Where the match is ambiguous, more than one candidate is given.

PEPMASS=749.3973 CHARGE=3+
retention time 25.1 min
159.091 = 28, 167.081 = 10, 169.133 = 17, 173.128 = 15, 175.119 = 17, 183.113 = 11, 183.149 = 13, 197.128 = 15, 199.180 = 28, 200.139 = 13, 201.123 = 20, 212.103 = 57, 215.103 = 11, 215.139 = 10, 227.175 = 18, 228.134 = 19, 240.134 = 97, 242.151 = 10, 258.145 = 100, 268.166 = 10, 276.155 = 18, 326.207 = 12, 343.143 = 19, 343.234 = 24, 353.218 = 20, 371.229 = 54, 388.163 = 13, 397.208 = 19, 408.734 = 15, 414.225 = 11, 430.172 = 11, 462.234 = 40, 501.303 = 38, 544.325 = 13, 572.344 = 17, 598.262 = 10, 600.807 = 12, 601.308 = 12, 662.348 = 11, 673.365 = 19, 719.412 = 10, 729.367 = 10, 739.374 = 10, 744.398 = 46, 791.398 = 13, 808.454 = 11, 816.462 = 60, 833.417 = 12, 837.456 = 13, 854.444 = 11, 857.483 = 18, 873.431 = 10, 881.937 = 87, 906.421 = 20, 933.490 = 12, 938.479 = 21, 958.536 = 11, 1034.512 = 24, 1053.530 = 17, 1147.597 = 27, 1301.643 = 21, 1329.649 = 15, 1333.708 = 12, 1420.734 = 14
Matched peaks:
| m/z | ion |
|---|---|
| 258.145 | b3 |
| 240.134 | b3-H2O |
| 881.937 | y15++ |
| 212.103 | internal-PN |
| 371.229 | b4 |
| 462.234 | y3 |
| 199.180 | internal-IL-CO |
| 159.091 | immonium W |
| 1147.597 | y9 |
| 343.234 | a4 |
| 1034.512 | y8 |
| 938.479 | y16++ |
| 906.421 | y7 |
| 353.218 | b4-H2O |
| 201.123 | internal-SI |
| 343.143 | internal-PNM |
| 276.155 | y2 |
| 227.175 | internal-IL |
| 173.128 | internal-SI-CO |
| 1420.734 | y12 |
| 791.398 | y6 |
| 833.417 | y14++ |
| 1333.708 | y11 |
| 183.113 | internal-SI-H2O |
| 662.348 | y5 |
| 430.172 | internal-PNMS |
| 873.431 | y15-NH3++ |
Rank 1: GSILIPNMSSVLKDETVWEK (very strong)
PTMs: none; Elemental formula: C100H164N24O32S; Monoisotopic mass: 2245.1664 Da; Precursor error: +1.6 ppm; Backbone bonds with an ion: 13 of 19; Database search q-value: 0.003; From protein: Cytochrome P450 2D10 (Cyp2d10, P24456); Residues whose order the peaks leave open: G1-I3, N7-M8, S10-V11, T16-V17, E19-K20

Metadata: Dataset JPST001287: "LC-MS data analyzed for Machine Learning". Species of origin: Mus musculus. Liver homogenized in phase-transfer surfactant, reduced (TCEP), alkylated (iodoacetamide), digested with trypsin and Lys-C, StageTip C18 desalted; optional light/heavy dimethyl labelling; nanoLC (EASY-nLC 1000, C18) with Q Exactive MS/MS. Sample details: strain: C57BL/6; material: liver; health: healthy adult male; extract: tryptic and Lys-C peptides. The protease used was trypsin. The data come from Q Exactive.